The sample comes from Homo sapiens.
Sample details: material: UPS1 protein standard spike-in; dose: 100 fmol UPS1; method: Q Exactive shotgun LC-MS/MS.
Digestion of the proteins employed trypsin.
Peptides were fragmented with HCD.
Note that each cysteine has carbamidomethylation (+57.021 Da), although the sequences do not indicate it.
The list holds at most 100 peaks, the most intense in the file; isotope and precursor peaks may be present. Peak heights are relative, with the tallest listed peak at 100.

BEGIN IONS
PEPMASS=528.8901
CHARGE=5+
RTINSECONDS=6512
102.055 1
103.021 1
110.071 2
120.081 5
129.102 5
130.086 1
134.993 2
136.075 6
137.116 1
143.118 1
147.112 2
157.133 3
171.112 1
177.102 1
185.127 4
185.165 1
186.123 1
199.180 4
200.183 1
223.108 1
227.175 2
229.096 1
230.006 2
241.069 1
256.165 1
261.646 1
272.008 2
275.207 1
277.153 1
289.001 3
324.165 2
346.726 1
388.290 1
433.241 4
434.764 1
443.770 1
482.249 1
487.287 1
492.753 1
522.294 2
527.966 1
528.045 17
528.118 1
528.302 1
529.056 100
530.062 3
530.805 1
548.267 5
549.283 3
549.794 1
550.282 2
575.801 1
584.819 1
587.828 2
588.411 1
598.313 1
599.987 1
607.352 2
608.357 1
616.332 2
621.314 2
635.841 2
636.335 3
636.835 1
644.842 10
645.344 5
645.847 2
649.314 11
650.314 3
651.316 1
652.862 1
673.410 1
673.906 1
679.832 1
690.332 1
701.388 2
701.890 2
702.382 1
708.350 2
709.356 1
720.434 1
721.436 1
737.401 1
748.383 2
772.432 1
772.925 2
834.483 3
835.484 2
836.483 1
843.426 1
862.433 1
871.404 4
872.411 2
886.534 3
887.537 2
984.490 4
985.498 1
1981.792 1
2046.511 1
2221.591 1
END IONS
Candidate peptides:
#1 MRYVASYLLAALGGNSSPSAKDIKK (prob. 99%)
PTMs: none
Mass error: +1.4 ppm
Matched intensity: 27%
Backbone bonds with an ion: 16 of 24
Protein match: Large ribosomal subunit protein P2 (RPLP2, P05387)
Species: Homo sapiens
Labelled peaks:
| m/z | ion |
|---|---|
| 129.10 | y(1)-H2O |
| 130.09 | y(1)-NH3 |
| 136.08 | immonium Y |
| 147.11 | y(1) |
| 256.17 | internal LAA |
| 275.21 | y(2) |
| 388.29 | y(3) |
| 434.76 | y(8)-H2O++ |
| 443.77 | y(8)++ |
| 487.29 | y(9)++ |
| 492.75 | b(8)++ |
| 522.29 | y(10)-NH3++ |
| 530.81 | y(10)++ |
| 549.28 | b(9)++ |
| 575.80 | b(10)-H2O++ |
| 584.82 | b(10)++ |
| 587.83 | y(11)++ |
| 616.33 | y(12)++ |
| 621.31 | b(5) |
| 635.84 | y(13)-H2O++ |
| 636.34 | y(13)-NH3++ |
| 636.84 | y(13)-NH3++ isotope |
| 644.84 | y(13)++ |
| 645.34 | y(13)++ isotope |
| 645.85 | y(13)++ 2nd isotope |
| 690.33 | b(6)-H2O |
| 701.39 | y(14)++ |
| 701.89 | y(14)++ isotope |
| 708.35 | b(6) |
| 709.36 | b(6) isotope |
| 772.43 | y(16)++ |
| 871.40 | b(7) |
| 872.41 | b(7) isotope |
| 886.53 | y(8) |
| 887.54 | y(8) isotope |
| 984.49 | b(8) |
| 985.50 | b(8) isotope |